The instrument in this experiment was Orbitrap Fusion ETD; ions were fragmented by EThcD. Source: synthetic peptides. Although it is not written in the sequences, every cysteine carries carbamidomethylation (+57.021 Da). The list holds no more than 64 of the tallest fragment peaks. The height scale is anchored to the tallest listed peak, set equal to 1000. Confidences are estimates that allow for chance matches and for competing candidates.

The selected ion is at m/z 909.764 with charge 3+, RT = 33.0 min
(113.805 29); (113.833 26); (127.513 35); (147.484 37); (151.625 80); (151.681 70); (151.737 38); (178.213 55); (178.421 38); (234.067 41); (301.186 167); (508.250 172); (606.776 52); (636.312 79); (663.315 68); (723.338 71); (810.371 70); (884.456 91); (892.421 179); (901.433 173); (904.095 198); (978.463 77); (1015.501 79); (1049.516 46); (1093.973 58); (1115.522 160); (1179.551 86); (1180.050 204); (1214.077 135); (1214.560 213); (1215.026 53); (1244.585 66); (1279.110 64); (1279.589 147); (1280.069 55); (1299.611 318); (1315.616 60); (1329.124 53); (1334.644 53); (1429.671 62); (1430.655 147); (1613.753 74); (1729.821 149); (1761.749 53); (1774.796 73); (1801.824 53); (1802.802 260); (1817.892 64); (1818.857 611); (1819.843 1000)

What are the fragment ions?
301.186: y(3), 1015.501: y(9), 1315.616: y(11), 884.456: z(8), 1299.611: z(11), 1613.753: z(14), 1179.551: z(21)++, 606.776: b(11)++, 663.315: b(12)++, 508.250: c(4), 636.312: c(5), 723.338: c(6), 810.371: c(7), 978.463: c(9), 1115.522: c(10), 1429.671: c(13), 1729.821: c(15), 904.095: precursor-NH3+++, 1180.050: z(21)++ isotope

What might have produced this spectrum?
[Gln->pyro-Glu]-QLEHQSSAPHNISNWDTEQIQPGK, probability 99%

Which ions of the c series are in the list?
c4, c5, c6, c7, c9, c10, c13 and c15.